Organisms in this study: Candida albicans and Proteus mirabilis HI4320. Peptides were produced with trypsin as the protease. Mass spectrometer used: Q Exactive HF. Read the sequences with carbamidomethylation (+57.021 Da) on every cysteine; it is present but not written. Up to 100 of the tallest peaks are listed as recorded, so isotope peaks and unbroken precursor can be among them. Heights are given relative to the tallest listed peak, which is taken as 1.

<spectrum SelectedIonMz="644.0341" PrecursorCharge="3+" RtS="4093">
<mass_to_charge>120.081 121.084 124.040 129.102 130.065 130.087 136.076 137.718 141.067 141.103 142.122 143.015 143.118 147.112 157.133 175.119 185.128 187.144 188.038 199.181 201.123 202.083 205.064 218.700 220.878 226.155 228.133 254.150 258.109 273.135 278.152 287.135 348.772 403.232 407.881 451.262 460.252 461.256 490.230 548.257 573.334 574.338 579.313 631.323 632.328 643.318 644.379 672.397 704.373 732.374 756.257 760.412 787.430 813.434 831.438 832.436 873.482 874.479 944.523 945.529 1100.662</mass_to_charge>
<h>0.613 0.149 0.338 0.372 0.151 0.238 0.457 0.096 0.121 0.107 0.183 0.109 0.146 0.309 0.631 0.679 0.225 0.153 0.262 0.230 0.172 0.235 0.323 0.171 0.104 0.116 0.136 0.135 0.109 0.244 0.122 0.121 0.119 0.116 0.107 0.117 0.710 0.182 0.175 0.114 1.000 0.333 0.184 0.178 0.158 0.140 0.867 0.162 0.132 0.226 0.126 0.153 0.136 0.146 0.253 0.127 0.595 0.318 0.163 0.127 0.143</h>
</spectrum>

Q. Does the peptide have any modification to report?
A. No reportable modification.

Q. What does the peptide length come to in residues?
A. The peptide is 18 residues long.

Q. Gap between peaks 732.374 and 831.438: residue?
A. Observed 99.064, residue mass 99.068, matched to valine (V).

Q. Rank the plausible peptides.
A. ALTAHHTVLISNVIGVER
Chance of being right: 99%

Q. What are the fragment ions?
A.
  175.119 y1
  403.232 y3
  460.252 y4
  573.334 y5
  672.397 y6
  873.482 y8
  787.430 y14(2+)
  185.128 b2
  631.323 b6
  732.374 b7
  831.438 b8
  944.523 b9
  287.135 y2-NH3
  813.434 b8-H2O
  157.133 a2
  201.123 TV internal
  202.083 SN internal
  451.262 HTVL internal
  461.256 y4 iso1
  574.338 y5 iso1
  832.436 b8 iso1
  874.479 y8 iso1
  945.529 b9 iso1

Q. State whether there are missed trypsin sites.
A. Missed sites: 0.

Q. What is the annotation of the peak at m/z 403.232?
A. m/z 403.232 is labelled y3, which refers to the last 3 residues (VER), charge 1+.

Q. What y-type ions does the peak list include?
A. y1, y3, y4, y5, y6, y8 and y14.